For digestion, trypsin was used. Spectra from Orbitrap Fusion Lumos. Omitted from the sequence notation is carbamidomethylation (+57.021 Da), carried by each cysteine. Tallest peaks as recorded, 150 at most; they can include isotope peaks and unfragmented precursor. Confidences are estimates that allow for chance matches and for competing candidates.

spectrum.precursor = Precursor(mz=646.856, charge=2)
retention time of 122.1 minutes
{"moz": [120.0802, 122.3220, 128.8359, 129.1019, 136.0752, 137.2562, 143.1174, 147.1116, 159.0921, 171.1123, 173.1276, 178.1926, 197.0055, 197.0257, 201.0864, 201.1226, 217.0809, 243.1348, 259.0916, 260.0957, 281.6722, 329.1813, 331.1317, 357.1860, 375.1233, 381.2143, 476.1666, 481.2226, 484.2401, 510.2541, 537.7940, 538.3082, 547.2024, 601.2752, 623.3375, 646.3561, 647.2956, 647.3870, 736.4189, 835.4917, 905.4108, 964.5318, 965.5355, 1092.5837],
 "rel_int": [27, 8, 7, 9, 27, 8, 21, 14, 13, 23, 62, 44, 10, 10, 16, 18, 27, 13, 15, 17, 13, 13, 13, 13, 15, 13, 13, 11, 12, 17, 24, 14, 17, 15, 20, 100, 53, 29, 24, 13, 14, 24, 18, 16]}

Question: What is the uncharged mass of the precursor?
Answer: Computed: 1291.697 Da. Method: (m/z − 1.00728) × 2.

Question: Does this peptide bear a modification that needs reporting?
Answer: No reportable modification.

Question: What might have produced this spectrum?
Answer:
1) SLQEVLLEFSK - 99%

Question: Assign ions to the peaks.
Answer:
147.1116	y1
381.2143	y3
510.2541	y4
623.3375	y5
736.4189	y6
835.4917	y7
964.5318	y8
1092.5837	y9
201.1226	b2
329.1813	b3
129.1019	y1-18
537.7940	y9-18^2
173.1276	a2
243.1348	int. LE
120.0802	immonium F
965.5355	y8+i

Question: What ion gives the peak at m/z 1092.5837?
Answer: The ion at m/z 1092.5837 is y9, corresponding to the last 9 residues (QEVLLEFSK), charge 1+.